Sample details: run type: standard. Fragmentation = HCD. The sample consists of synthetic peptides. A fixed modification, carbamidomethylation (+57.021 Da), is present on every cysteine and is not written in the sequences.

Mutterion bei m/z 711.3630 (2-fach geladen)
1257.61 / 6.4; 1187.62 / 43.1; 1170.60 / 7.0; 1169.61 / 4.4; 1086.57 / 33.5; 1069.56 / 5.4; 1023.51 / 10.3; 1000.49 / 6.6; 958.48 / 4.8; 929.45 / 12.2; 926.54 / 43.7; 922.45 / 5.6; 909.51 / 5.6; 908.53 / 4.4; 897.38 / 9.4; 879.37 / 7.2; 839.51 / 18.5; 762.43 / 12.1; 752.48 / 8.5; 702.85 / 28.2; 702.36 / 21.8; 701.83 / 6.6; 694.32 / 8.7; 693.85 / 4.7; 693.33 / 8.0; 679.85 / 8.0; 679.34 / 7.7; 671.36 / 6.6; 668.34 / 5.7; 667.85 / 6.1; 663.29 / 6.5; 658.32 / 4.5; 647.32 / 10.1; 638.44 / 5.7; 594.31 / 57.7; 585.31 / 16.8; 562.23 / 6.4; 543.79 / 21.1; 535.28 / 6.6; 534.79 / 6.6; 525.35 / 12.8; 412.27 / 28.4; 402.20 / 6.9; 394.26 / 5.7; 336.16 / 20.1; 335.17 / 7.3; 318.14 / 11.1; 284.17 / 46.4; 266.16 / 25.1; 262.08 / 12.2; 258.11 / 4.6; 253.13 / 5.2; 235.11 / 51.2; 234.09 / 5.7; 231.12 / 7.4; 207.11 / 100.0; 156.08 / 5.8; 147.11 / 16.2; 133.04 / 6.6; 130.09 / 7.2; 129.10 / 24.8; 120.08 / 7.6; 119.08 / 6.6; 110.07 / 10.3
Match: SFTCSSNLIKHK
Conf.: very high
Calculated mass: 1420.7133 Da
Precursor mass error: -1.3 ppm
Intensity explained: 80%
Bonds covered: 10 of 11
Residues the ladder does not order: S1-F2
Labelled peaks:
110.07: H immonium
120.08: F immonium
129.10: y1-H2O
130.09: y1-NH3
133.04: C(cam) immonium
147.11: y1
207.11: a2
234.09: int TC-CO
235.11: b2
262.08: int TC
266.16: y2-H2O
284.17: y2
318.14: b3-H2O
336.16: b3
394.26: y3-H2O
402.20: int SSNL
412.27: y3
525.35: y4
534.79: y9-H2O(2+)
535.28: y9-NH3(2+)
543.79: y9(2+)
585.31: y10-H2O(2+)
594.31: y10(2+)
638.44: y5
702.36: parent-H2O(2+)
702.85: parent-NH3(2+)
752.48: y6
839.51: y7
879.37: b8-H2O
897.38: b8
908.53: y8-H2O
909.51: y8-NH3
926.54: y8
1086.57: y9
1169.61: y10-H2O
1170.60: y10-NH3
1187.62: y10
1257.61: b11-H2O